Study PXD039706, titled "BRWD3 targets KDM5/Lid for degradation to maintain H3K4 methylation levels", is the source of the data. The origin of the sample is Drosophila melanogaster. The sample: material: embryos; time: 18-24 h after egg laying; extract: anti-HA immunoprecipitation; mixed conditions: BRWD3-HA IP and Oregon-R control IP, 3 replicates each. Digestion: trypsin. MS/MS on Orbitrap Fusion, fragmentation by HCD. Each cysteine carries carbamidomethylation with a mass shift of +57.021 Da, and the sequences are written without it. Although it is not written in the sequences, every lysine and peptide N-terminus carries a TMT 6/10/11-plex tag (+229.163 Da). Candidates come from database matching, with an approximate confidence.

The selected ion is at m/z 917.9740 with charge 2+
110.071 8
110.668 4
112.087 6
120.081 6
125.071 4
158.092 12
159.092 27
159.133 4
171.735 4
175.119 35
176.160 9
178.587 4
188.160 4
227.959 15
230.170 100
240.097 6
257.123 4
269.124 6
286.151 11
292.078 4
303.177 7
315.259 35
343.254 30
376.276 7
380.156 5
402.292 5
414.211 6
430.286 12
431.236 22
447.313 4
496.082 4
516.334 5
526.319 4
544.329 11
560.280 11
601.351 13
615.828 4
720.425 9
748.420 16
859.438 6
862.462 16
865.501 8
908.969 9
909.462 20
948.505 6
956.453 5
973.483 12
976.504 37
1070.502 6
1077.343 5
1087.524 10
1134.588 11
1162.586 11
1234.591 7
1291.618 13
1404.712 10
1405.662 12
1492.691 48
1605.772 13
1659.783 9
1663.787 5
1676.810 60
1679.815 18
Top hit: ISNGFNNWLEQQR (0.99)
Modified residues: only the fixed ones
Formula: C78[13C]4H124N23[15N]O24
Precursor mass error: +0.5 ppm
Bond coverage: 12 of 12
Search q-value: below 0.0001
From protein: Tiggrin (Tig, Q9VMD9)
Organism: Drosophila melanogaster
Precursor neutral mass: 1833.933 Da
Residues whose order the peaks leave open: none
Fragment ions:
110.071 8 none
110.668 4 none
112.087 6 imm R-NH3
120.081 6 imm F
125.071 4 none
158.092 12 y1-NH3
159.092 27 imm W
159.133 4 none
171.735 4 none
175.119 35 y1
176.160 9 none
178.587 4 none
188.160 4 none
227.959 15 none
230.170 100 tag ion
240.097 6 none
257.123 4 int(QQ)
269.124 6 none
286.151 11 y2-NH3
292.078 4 none
303.177 7 y2
315.259 35 a1
343.254 30 b1
376.276 7 none
380.156 5 none
402.292 5 a2
414.211 6 y3-NH3
430.286 12 b2
431.236 22 y3
447.313 4 none
496.082 4 none
516.334 5 a3
526.319 4 b3-H2O
544.329 11 b3
560.280 11 y4
601.351 13 b4
615.828 4 none
720.425 9 a5
748.420 16 b5
859.438 6 y6
862.462 16 b6
865.501 8 none
908.969 9 prec-H2O 2+
909.462 20 prec-NH3 2+
948.505 6 a7
956.453 5 y7-NH3
973.483 12 y7
976.504 37 b7
1070.502 6 y8-NH3
1077.343 5 none
1087.524 10 y8
1134.588 11 a8
1162.586 11 b8
1234.591 7 y9
1291.618 13 y10
1404.712 10 b10
1405.662 12 y11
1492.691 48 y12
1605.772 13 none
1659.783 9 none
1663.787 5 none
1676.810 60 none
1679.815 18 none